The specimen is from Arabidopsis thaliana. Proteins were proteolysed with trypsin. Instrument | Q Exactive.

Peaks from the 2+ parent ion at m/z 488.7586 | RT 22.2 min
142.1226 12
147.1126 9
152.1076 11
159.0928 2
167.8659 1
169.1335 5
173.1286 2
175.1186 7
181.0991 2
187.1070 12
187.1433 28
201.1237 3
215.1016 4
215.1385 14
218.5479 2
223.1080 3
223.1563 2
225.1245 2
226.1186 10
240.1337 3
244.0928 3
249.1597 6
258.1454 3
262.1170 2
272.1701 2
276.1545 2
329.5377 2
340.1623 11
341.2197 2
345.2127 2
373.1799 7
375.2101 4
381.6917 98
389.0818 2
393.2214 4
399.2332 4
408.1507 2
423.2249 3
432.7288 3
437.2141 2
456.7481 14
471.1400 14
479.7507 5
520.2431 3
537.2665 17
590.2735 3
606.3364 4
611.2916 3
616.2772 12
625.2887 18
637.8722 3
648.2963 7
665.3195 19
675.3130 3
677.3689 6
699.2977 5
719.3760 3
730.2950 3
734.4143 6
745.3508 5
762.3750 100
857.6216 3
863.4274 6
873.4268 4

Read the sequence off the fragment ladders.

A neutral mass of 975.503 Da follows from the precursor at m/z 488.7586 with charge 2+.

y ions read from the C-terminal end; the starting point is water plus a proton (19.018):
y1 147.1126: +128.0948 = K
y2 276.1545: +129.0419 = E
y3 423.2249: +147.0704 = F
y4 537.2665: +114.0416 = N
y5 665.3195: +128.0530 = Q
y6 762.3750: +97.0555 = P
y7 863.4274: +101.0524 = T
The whole peptide (MH+) lies 113.08 above the last y ion, matching L/I

The spectrum is assigned to LTPQNFEK, calculated mass 975.503 Da. The mass differences alone cannot distinguish L from I.

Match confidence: 99%
Fragment matches: y6 (762.3750) | y6++ (381.6917) | a2 (187.1433) | y5 (665.3195) | y4 (537.2665) | b2 (215.1385) | internal PQN (340.1623) | internal PQ (226.1186) | y1 (147.1126) | y5-NH3 (648.2963) | y6-NH3++ (373.1799) | y7 (863.4274) | p-H2O++ (479.7507) | y6-NH3 (745.3508) | y3 (423.2249) | y4-NH3 (520.2431) | y2-H2O (258.1454) | y2 (276.1545) | internal NF (262.1170)